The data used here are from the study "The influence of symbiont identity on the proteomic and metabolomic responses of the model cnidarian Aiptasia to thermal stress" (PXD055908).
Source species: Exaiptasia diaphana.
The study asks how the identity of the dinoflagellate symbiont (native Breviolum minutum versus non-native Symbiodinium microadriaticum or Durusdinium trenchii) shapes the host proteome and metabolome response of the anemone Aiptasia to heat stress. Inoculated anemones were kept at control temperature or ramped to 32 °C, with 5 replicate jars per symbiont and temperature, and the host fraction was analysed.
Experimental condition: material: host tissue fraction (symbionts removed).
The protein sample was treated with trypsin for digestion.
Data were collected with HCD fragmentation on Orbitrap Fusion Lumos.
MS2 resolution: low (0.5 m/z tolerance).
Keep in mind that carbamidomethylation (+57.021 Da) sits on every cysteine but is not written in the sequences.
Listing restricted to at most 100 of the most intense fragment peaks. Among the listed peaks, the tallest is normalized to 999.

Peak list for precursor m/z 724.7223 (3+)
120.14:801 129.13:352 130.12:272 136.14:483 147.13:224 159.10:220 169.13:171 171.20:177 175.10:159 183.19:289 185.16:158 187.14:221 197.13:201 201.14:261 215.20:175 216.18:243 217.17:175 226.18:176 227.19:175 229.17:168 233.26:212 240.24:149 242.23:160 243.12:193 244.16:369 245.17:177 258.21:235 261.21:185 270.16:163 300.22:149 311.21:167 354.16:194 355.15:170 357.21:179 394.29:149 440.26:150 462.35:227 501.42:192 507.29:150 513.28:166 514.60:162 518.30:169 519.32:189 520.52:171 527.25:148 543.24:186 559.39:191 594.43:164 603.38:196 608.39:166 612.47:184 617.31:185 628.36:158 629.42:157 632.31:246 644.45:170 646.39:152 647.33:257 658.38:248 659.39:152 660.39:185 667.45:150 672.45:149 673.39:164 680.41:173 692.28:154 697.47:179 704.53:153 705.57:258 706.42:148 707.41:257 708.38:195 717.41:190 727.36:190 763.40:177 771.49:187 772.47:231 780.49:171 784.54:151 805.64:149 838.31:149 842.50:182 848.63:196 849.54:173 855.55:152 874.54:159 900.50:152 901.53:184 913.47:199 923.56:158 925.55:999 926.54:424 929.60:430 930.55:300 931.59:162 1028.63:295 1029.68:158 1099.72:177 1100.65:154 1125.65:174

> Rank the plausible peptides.
EGTSTSTVFYAVSALVNLGKK (high)

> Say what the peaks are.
[(120.14, "imm(F)"), (129.13, "y1-18"), (136.14, "imm(Y)"), (147.13, "y1"), (159.10, "a2"), (187.14, "b2"), (258.21, "y2-17"), (270.16, "b3-18"), (559.39, "y5"), (658.38, "y6"), (705.57, "y13^2"), (763.40, "b8"), (771.49, "y7"), (805.64, "y15^2"), (842.50, "y8"), (929.60, "y9"), (930.55, "y9 M+1"), (1028.63, "y10"), (1029.68, "y10 M+1"), (1099.72, "y11"), (1100.65, "y11 M+1")]

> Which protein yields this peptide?
Dolichyl-diphosphooligosaccharide--protein glycosyltransferase subunit 2 (A0A913YHZ6), residues 117 to 137; it is shared, with other genes numbering 1.

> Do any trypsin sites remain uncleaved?
1 missed: after K20.

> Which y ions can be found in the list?
y1, y5, y6, y7, y8, y9, y10, y11, y13 and y15.